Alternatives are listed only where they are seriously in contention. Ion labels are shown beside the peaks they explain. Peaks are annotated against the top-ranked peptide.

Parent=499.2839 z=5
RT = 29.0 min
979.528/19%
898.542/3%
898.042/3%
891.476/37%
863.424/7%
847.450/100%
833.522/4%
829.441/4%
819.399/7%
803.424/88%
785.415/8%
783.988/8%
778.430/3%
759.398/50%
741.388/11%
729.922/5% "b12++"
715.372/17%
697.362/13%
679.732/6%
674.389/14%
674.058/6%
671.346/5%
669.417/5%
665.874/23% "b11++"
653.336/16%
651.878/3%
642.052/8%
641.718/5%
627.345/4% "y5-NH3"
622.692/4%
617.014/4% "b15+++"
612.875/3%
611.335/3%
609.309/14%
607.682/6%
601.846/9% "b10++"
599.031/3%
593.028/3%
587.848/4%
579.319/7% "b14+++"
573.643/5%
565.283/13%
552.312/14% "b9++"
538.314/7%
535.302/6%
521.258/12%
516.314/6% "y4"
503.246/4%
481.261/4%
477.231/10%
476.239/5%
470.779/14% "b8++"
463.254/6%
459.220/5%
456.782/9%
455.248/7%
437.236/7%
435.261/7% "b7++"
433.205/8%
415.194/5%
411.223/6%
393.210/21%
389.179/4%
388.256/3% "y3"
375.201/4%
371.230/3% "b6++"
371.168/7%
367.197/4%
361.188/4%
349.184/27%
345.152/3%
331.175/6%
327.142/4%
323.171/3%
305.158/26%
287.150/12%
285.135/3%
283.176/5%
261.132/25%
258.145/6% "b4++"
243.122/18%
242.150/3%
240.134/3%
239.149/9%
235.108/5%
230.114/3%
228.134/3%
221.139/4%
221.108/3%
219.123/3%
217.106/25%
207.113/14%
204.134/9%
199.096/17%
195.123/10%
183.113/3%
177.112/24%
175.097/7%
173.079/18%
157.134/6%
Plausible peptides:
  AMRRLIQAYVQKYNLQQLQK	90%
Elemental formula: C111H186N34O29S
Theoretical neutral mass: 2491.3846 Da
Intensity explained: 10%
Bonds covered: 12 of 19
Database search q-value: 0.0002

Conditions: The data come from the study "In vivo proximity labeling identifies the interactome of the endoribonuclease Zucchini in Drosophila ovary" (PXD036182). The material is from Drosophila melanogaster. Experimental condition: material: ovary; genotype: transgenic Zucchini-TurboID; treatment: bait: Zucchini-TurboID; extract: streptavidin-enriched biotinylated peptides. Proteolysis: trypsin. Spectra were acquired by HCD fragmentation; the instrument was Orbitrap Eclipse.